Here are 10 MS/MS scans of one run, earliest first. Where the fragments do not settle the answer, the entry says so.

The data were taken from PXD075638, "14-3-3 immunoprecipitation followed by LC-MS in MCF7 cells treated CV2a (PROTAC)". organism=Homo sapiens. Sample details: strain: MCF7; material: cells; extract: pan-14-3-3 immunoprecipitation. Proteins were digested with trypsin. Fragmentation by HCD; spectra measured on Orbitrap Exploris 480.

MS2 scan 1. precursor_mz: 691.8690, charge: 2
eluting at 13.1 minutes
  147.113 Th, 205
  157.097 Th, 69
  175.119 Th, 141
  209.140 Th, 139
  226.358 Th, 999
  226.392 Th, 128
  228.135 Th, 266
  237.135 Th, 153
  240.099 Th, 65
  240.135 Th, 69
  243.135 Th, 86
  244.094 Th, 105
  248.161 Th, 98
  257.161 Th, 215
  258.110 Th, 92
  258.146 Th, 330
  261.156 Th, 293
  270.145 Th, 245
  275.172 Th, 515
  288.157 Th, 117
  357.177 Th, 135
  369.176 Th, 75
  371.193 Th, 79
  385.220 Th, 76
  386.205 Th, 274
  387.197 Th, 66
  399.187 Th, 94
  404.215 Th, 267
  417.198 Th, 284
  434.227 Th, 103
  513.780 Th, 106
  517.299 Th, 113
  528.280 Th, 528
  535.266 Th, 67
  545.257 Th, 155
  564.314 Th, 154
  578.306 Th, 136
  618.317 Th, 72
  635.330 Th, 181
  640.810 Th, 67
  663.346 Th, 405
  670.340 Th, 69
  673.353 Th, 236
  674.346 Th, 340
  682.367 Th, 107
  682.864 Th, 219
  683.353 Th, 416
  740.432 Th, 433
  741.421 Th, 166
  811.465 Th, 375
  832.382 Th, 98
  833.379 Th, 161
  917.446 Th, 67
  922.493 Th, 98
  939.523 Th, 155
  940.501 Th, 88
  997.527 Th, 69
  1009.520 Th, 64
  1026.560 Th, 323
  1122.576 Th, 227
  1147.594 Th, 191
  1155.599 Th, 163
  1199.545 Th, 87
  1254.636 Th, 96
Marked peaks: nothing assigned
Putative IDs: unassigned

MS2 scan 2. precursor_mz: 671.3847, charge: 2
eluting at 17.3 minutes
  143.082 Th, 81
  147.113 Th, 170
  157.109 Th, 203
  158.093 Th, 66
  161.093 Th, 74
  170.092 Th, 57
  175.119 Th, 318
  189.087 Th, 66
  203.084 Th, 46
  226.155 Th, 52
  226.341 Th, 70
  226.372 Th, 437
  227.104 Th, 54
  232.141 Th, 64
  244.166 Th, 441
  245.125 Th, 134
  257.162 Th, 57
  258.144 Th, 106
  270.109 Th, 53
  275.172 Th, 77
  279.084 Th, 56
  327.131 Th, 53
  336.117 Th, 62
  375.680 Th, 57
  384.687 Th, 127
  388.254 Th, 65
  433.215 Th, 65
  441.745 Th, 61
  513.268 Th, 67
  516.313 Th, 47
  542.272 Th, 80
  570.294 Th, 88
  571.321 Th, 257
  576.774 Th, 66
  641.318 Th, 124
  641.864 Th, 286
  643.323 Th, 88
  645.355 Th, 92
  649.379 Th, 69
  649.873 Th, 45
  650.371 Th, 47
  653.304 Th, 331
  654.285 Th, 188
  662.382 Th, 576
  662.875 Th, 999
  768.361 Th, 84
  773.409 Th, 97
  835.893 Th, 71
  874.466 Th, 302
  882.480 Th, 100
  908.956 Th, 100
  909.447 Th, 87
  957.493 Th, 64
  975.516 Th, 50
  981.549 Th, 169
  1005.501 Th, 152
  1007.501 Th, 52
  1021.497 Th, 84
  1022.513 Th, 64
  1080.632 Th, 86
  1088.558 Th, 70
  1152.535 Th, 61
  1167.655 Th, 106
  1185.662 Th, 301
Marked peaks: 175.119 y1+ +R, 975.516 y10+, 1185.662 y12+ +PL, 882.480 b9+, 441.745 b9++, 981.549 b10+ +V, 1167.655 b12+ +VS, 157.109 y1-H2O+, 158.093 y1-NH3+, 245.125 y2-NH3+, 571.321 y6-NH3+, 662.382 precursor-H2O++, 662.875 precursor-NH3++
Putative IDs: {"RPLSQATGAVVSR": 0.99}
Bond coverage: 5 of 12; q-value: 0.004

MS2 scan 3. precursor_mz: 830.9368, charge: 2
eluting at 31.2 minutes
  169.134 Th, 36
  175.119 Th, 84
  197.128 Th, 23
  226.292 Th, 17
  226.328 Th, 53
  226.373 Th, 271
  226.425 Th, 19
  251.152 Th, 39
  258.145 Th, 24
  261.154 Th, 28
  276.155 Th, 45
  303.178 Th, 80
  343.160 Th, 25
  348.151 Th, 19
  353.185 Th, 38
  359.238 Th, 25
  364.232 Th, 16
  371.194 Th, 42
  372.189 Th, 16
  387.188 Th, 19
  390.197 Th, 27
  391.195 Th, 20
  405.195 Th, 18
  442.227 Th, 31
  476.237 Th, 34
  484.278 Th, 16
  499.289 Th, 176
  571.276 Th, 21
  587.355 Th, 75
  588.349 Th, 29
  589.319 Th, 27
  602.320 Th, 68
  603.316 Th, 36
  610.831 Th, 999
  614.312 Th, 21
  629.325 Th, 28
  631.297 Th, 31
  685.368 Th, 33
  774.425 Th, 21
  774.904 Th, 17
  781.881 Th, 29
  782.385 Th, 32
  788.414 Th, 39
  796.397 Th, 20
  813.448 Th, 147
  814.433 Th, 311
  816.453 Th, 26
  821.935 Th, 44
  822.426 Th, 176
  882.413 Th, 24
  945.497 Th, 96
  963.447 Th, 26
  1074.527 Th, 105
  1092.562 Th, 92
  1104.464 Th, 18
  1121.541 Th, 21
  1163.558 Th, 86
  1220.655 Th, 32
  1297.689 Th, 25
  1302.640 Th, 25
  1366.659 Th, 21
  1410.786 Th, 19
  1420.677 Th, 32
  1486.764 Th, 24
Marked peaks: nothing assigned
Putative IDs: no peptide assigned

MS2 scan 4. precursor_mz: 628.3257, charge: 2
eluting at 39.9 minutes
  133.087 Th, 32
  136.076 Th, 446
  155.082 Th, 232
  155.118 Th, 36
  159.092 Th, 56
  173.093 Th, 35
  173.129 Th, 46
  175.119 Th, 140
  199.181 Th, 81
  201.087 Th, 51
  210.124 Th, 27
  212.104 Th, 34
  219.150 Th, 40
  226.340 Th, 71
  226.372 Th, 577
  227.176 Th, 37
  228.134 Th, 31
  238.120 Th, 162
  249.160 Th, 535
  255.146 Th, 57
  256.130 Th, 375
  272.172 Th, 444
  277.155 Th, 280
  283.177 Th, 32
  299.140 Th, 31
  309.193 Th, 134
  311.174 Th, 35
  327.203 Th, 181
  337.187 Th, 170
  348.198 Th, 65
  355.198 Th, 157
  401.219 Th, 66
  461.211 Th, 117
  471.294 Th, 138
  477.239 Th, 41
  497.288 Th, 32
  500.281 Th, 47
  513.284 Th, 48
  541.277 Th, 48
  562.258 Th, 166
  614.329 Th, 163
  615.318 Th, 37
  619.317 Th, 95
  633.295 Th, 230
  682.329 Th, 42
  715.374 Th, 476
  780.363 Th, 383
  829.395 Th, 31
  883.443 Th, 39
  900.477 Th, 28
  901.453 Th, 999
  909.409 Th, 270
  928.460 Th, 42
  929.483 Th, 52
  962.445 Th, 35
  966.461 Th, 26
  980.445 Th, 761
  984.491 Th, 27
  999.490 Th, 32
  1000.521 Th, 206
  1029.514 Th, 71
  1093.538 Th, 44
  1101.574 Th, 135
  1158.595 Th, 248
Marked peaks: 175.119 y1+ +R, 272.172 y2+ +P, 401.219 y3+ +E, 500.281 y4+ +V, 614.329 y5+ +N, 715.374 y6+ +T, 901.453 y7+ +W, 1000.521 y8+ +V, 1101.574 y9+ +T, 1158.595 y10+ +G, 155.082 b2+ +PG, 256.130 b3+ +T, 355.198 b4+ +V, 541.277 b5+ +W, 984.491 b9+, 255.146 y2-NH3+, 883.443 y7-H2O+, 238.120 b3-H2O+, 337.187 b4-H2O+, 966.461 b9-H2O+, 228.134 a3+, 327.203 a4+, 513.284 a5+, 619.317 precursor-H2O++, 159.092 Imm-W
Putative IDs: {"PGTVWTNVEPR": 0.99}
Bond coverage: 10 of 10; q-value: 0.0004

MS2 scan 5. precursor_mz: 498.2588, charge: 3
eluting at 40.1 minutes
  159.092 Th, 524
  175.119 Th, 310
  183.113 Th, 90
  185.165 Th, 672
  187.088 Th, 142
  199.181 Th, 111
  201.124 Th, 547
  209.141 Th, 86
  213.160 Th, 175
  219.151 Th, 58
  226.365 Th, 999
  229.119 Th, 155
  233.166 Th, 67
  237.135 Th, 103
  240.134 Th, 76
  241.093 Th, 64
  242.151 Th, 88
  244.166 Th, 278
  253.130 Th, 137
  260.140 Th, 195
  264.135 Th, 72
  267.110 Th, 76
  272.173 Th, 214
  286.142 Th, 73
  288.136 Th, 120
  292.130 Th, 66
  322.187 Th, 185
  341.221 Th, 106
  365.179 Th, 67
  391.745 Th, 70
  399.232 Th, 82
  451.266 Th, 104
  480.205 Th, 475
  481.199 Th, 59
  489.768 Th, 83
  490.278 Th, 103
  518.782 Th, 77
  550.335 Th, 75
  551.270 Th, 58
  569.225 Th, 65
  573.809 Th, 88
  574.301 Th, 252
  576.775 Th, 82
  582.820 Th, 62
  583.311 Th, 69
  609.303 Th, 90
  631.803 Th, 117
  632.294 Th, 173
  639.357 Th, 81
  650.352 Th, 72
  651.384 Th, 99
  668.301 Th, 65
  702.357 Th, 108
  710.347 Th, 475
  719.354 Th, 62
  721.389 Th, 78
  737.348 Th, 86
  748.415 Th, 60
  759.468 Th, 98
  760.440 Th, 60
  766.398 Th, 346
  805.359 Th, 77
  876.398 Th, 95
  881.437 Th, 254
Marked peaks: 244.166 y2+ +PK, 668.301 y6+, 805.359 y7+ +H, 876.398 y8+ +A, 576.775 y10++ +YL, 213.160 b2+ +VI, 341.221 b3+ +Q, 631.803 y11-H2O++, 632.294 y11-NH3++, 489.768 b9-NH3++, 185.165 a2+, 322.187 internal-LAH
Putative IDs: {"VIQYLAHVASS[Phospho]PK": 0.80, "VIQYLAHVAS[Phospho]SPK": 0.20}
Same sequence; the site is what is uncertain.

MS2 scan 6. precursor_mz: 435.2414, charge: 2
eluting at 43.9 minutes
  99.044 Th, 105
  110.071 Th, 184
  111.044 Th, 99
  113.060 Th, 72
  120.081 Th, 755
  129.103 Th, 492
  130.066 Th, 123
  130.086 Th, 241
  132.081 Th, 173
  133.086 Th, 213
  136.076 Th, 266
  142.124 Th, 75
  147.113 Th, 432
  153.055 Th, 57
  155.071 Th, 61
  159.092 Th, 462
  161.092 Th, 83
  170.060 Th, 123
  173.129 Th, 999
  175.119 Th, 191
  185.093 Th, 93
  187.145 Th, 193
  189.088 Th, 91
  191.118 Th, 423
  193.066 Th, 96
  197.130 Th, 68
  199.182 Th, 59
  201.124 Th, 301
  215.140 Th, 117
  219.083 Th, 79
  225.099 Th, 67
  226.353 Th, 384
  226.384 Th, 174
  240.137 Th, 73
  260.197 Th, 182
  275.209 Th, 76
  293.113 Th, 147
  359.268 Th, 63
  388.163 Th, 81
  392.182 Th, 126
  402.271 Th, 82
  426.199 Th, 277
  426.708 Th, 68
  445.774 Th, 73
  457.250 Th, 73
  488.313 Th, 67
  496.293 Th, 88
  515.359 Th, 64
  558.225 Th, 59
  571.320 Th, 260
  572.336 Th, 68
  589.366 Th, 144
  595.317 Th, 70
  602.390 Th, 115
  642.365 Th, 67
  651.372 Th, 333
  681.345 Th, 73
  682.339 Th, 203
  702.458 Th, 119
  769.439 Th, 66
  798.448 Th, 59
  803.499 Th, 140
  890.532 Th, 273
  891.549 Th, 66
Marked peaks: 147.113 y1+ +K, 260.197 y2+ +L, 359.268 y3+ +V, 488.313 y4+ +E, 651.372 y5+ +Y, 798.448 y6+ +F, 129.103 y1-H2O+, 130.086 y1-NH3+, 191.118 a2+, 392.182 internal-YEV, 120.081 Imm-F, 136.076 Imm-Y
Putative IDs: {"AFYEVLK": 0.99}
Bond coverage: 6 of 6; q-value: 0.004; Peptide ends: one end was not made by the enzyme

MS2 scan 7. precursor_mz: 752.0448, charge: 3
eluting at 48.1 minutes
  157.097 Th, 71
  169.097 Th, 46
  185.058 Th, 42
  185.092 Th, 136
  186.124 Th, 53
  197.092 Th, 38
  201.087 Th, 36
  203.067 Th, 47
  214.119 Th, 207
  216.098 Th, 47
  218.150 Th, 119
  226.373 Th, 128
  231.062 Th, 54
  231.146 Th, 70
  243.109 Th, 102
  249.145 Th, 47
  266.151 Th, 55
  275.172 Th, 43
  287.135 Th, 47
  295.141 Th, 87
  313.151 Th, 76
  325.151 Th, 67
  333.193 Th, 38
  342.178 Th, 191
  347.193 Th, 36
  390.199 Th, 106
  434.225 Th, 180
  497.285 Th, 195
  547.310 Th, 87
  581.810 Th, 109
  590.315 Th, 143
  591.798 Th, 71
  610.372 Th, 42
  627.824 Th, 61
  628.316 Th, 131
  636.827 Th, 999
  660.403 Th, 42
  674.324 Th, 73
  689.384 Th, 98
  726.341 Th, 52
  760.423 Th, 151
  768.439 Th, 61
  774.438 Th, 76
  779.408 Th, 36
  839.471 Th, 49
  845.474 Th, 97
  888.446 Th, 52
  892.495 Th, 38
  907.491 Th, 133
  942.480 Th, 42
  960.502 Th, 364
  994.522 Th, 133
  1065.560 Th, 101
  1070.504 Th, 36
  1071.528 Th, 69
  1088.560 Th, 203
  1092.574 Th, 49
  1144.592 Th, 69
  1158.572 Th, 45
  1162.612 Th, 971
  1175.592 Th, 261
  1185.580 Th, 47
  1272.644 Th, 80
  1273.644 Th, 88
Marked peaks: 497.285 y5+, 249.145 y5++, 610.372 y6+ +L, 768.439 y8+ +SA, 839.471 y9+ +A
Putative IDs: {"MEPPAPLSTSSTSQASALPPAGR at M+1": 0.60}

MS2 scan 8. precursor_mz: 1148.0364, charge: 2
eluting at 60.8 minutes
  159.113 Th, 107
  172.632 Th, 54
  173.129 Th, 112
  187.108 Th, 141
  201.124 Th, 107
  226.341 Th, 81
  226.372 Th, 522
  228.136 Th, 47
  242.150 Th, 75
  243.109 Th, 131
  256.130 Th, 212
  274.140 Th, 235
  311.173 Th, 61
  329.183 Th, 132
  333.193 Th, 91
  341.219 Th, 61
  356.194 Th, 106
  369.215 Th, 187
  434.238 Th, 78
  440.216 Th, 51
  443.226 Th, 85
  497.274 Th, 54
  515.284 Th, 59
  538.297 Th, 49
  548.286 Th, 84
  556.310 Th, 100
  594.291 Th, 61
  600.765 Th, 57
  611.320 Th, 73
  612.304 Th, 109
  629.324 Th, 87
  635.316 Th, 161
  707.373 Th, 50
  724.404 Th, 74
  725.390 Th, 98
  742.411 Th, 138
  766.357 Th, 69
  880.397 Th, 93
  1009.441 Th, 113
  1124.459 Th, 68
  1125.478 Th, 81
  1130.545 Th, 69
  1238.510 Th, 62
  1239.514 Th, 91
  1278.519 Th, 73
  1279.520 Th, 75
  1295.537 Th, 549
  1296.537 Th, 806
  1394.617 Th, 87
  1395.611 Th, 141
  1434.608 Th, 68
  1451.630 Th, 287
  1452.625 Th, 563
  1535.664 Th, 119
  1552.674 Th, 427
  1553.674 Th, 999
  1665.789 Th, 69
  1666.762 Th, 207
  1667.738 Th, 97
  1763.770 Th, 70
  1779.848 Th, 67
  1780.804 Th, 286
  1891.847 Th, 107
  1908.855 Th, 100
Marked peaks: 333.193 y2+ +WK, 434.238 y3+ +T, 548.286 y4+ +N, 635.316 y5+ +S, 766.357 y6+ +M, 880.397 y7+ +N, 1009.441 y8+ +E, 1124.459 y9+ +D, 1239.514 y10+ +N[Deamidated], 1296.537 y11+ +G, 1395.611 y12+ +V, 1452.625 y13+ +G, 1553.674 y14+ +T, 1666.762 y15+ +I, 1780.804 y16+ +N, 1908.855 y17+ +Q, 187.108 b2+ +SV, 274.140 b3+ +S, 515.284 b5+ +IQ, 629.324 b6+ +N, 742.411 b7+ +I, 1278.519 y11-H2O+, 1434.608 y13-H2O+, 1535.664 y14-H2O+, 1763.770 y16-NH3+, 1891.847 y17-NH3+, 256.130 b3-H2O+, 369.215 b4-H2O+, 497.274 b5-H2O+, 611.320 b6-H2O+, 612.304 b6-NH3+, 724.404 b7-H2O+, 725.390 b7-NH3+, 159.113 a2+, 173.129 internal-SI-CO, 201.124 internal-SI, 228.136 internal-NI, 242.150 internal-IQ, 243.109 internal-QN, 311.173 internal-SIQ-H2O, 329.183 internal-SIQ, 356.194 internal-IQN, 443.226 internal-SIQN, 1279.520 y11-H2O+ isotope
Putative IDs: {"SVSIQNITGVGN[Deamidated]DENMSNTWK": 0.40}

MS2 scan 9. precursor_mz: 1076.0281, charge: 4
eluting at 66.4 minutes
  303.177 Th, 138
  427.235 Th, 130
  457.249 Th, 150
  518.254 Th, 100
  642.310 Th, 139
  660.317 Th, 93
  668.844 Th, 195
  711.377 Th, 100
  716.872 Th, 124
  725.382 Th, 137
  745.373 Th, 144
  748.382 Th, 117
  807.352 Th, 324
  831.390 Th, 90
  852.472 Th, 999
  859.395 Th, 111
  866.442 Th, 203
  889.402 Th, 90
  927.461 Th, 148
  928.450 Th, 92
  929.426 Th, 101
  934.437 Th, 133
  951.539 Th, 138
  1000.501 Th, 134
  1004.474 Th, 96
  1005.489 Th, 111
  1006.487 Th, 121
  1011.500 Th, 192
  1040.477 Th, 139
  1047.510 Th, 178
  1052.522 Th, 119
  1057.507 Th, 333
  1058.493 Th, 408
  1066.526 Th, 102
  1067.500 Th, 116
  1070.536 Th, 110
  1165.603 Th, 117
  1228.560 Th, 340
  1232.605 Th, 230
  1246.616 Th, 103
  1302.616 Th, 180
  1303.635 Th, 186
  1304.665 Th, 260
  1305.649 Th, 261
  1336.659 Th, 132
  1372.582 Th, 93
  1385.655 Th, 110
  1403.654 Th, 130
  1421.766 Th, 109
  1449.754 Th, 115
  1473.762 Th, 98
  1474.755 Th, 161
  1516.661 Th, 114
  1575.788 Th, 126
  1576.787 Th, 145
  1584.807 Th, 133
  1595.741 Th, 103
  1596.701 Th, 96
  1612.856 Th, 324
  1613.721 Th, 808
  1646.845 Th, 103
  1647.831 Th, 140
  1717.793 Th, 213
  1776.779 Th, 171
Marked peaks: 457.249 y4+, 852.472 y8+, 951.539 y9+ +V, 1584.807 y15+, 1246.616 b11+, 1717.793 b15+, 859.395 b15++
Putative IDs: {"HWNEGHATILSQDLDPHSPGEPALLSLC[Carbamidomethyl]DSAVPLNAPANR at M+1": 0.60}

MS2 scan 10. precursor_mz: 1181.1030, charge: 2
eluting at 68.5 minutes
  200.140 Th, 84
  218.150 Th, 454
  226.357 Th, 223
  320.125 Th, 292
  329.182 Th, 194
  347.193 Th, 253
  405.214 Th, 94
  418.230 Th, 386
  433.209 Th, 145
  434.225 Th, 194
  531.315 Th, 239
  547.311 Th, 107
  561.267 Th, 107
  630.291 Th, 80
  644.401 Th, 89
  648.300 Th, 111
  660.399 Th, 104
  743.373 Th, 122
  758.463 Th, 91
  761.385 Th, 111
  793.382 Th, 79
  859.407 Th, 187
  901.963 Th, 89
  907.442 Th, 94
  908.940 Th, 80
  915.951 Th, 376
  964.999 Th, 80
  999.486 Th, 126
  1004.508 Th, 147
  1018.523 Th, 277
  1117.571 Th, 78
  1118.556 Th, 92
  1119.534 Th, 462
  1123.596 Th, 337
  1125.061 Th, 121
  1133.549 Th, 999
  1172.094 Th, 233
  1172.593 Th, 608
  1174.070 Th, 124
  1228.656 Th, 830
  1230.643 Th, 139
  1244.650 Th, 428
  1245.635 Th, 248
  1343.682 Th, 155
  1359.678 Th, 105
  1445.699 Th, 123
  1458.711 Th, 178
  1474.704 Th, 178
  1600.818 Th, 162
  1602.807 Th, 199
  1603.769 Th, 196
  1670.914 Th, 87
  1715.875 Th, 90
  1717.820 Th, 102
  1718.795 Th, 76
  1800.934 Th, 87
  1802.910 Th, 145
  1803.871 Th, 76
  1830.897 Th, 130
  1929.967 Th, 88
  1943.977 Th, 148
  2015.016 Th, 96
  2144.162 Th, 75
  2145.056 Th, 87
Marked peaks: 218.150 y2+ +AK, 347.193 y3+ +E, 418.230 y4+ +A, 531.315 y5+ +L, 644.401 y6+ +I, 200.140 b2+ +AK, 1717.820 b15+, 859.407 b15++, 1830.897 b16+ +I, 915.951 b16++, 1943.977 b17+ +L, 2015.016 b18+ +A, 329.182 y3-H2O+, 1603.769 y14-H2O+, 1718.795 y15-H2O+, 2145.056 y19-NH3+, 907.442 b16-NH3++, 999.486 b18-NH3++, 1172.094 precursor-H2O++, 1172.593 precursor-NH3++
Putative IDs: {"AKPKEADESLN[Deamidated]FEEQILAEAK": 0.10, "AKPKEADESLN[Deamidated]FEEQILEAAK": 0.10, "AKPKEADESLNFEEQ[Deamidated]ILEAAK": 0.05}